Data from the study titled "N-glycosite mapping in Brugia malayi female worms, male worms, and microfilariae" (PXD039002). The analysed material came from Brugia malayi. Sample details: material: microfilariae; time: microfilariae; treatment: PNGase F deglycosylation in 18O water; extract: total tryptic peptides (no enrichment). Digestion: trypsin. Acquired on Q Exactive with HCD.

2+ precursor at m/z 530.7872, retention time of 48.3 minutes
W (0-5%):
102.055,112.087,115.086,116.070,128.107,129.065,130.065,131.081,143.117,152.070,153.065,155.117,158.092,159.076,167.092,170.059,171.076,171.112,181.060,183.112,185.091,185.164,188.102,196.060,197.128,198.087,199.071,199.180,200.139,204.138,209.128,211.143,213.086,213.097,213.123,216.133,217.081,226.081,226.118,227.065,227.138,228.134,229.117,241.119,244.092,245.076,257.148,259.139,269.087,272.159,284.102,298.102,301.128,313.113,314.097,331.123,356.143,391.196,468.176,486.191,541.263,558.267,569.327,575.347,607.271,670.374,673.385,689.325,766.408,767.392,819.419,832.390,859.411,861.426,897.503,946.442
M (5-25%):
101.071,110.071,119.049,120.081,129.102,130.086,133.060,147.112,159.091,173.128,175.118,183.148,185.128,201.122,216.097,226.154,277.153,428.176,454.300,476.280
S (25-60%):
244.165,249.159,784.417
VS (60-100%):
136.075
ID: YINTDPIPK
ID confidence: 0.99
Elemental formula: C49H77N11O15
Calculated mass: 1059.5601 Da
Share of listed intensity explained: 63%
Cleavages seen: 7 of 8
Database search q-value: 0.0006
Precursor neutral mass: 1059.560 Da
Residues whose order the peaks leave open: P6-I7
Matched peaks:
- 136.075: Imm-Y
- 249.159: a2
- 244.165: y2
- 784.417: y7
- 454.300: y4
- 129.102: y1-H2O
- 216.097: int NT
- 147.112: y1
- 183.148: int PI-CO
- 226.154: y2-H2O
- 277.153: b2
- 130.086: y1-NH3
- 428.176: int NTDP
- 198.087: int NT-H2O
- 199.071: int TD-H2O
- 313.113: int NTD-H2O
- 211.143: int PI
- 200.139: int IN-CO
- 228.134: int IN
- 767.392: y7-NH3
- 331.123: int NTD
- 670.374: y6
- 897.503: y8
- 213.086: int DP
- 185.091: int DP-CO
- 217.081: int TD
- 227.138: y2-NH3
- 188.102: int NT-CO
- 391.196: b3
- 607.271: b5
- 569.327: y5
- 766.408: y7-H2O